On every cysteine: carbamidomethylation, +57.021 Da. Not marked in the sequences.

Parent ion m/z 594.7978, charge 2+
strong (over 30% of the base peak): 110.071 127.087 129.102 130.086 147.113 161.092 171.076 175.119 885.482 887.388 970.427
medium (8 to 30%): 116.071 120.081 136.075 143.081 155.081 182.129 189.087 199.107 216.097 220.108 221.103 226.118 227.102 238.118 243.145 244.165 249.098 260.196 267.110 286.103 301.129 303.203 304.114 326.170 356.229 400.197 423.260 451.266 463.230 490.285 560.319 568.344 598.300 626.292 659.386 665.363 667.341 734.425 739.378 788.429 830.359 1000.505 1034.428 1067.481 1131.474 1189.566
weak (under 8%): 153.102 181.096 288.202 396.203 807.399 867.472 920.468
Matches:
1. STREEYYIK [0.95]
Formula: C53H81N13O18 | Theoretical neutral mass: 1187.5823 Da | Explained intensity: 23% | Cleavages seen: 4 of 8 | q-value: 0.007 | Source protein: Endoribonuclease Dicer (LOC113498214, A0A7E5W011) | Protein positions: 840-848 | Organism: Trichoplusia ni | Neutral mass: 1187.581 Da | Stretches of unproven order: S1-T2, R3-Y6
Assigned peaks:
129.102  y_1-H2O+
147.113  y_1+
161.092  a_2+
130.086  y_1-NH3+
171.076  b_2-H2O+
189.087  b_2+
136.075  Y immonium
423.260  y_3+
1000.505  y_7+
260.196  y_2+

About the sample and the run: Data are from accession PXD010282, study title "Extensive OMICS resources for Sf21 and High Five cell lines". Organisms in this study: Spodoptera frugiperda and Trichoplusia ni. Sample conditions: strain: Sf21; material: cells; extract: tryptic peptides, high pH reversed-phase prefractionated; method: MaxQuant Andromeda peak list, HCD FTMS. Protease for the digest: trypsin. Multiply charged fragments may be listed at their singly charged m/z, since the data were charge-deconvoluted.